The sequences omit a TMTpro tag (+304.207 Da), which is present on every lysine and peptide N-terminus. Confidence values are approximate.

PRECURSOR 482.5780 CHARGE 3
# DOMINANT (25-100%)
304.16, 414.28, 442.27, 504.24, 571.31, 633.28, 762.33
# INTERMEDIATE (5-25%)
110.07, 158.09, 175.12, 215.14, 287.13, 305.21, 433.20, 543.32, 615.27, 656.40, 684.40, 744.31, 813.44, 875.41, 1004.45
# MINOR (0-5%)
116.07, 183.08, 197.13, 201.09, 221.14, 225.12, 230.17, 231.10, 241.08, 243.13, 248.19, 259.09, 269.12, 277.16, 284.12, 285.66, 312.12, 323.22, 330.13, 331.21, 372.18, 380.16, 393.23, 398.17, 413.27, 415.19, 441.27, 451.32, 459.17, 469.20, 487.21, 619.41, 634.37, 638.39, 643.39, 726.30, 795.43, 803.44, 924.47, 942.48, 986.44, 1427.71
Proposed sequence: HELEEAEER
Posterior probability: 99%
Mods: only the fixed ones
Monoisotopic mass: 1444.7119 Da
Share of listed intensity explained: 91%
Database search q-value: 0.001
Observed mass: 1444.712 Da
Stretches of unproven order: none
Fragment ions:
110.07	H immonium
158.09	y1-NH3
175.12	y1
183.08	internal EA-H2O
201.09	internal EA
215.14	internal EL-CO
225.12	internal EL-H2O
231.10	internal EE-CO
241.08	internal EE-H2O
243.13	internal EL
259.09	internal EE
277.16	b2-H2O^2
287.13	y2-NH3
304.16	y2
305.21	intact tag
312.12	internal EEA-H2O
330.13	internal EEA
372.18	internal ELE
414.28	a1
415.19	y3-H2O
433.20	y3
442.27	b1
459.17	internal EEAE
487.21	y4-NH3
504.24	y4
543.32	a2
571.31	b2
615.27	y5-H2O
633.28	y5
656.40	a3
684.40	b3
744.31	y6-H2O
762.33	y6
795.43	b4-H2O
813.44	b4
875.41	y7
924.47	b5-H2O
942.48	b5
986.44	y8-H2O
1004.45	y8

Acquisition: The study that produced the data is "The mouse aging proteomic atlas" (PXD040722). Species sampled: Mus musculus. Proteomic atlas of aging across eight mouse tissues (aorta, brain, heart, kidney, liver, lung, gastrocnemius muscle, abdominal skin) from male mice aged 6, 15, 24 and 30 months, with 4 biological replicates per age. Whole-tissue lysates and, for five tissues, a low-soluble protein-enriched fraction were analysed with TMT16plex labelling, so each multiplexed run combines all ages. Sample conditions: strain: C57BL/6J; genotype: wild type; mixed in run: ages 6, 15, 24 and 30 months. Digested with trypsin. Acquired on Orbitrap Fusion Lumos.